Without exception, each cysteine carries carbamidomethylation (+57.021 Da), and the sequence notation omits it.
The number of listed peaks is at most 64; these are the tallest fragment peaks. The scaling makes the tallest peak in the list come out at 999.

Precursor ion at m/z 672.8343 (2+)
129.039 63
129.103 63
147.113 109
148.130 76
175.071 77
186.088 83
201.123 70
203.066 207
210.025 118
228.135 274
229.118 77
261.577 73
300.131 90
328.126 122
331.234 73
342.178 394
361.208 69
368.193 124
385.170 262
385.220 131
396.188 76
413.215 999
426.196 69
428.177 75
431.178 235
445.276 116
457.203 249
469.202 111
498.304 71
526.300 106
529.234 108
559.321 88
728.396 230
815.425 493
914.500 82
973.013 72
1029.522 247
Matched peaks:
147.113,y1 +K
361.208,y3 +DV
728.396,y7
815.425,y8 +S
914.500,y9 +V
1029.522,y10 +D
203.066,b2 +SD
431.178,b4 +ID
129.103,y1-H2O
175.071,a2
368.193,GPNV internal
426.196,PNVD internal
Putative IDs:
* SDIDVSGPNVDVK [almost certain, 99%]
Modifications: none | Molecular formula: C56H93N15O23 | Calculated monoisotopic mass: 1343.6569 Da | Bonds covered: 7 of 12 | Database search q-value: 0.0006 | Protein: AHNAK nucleoprotein (Ahnak, E9Q616) | Observed mass: 1343.654 Da

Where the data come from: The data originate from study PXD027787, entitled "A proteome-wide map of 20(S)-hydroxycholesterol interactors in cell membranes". Material from Mus musculus was analysed. Conditions of this sample: strain: NIH3T3; material: cell lysate; extract: biotinylated 20(S)-hydroxycholesterol probe pulldown. Proteolysis: trypsin. The fragmentation method was HCD.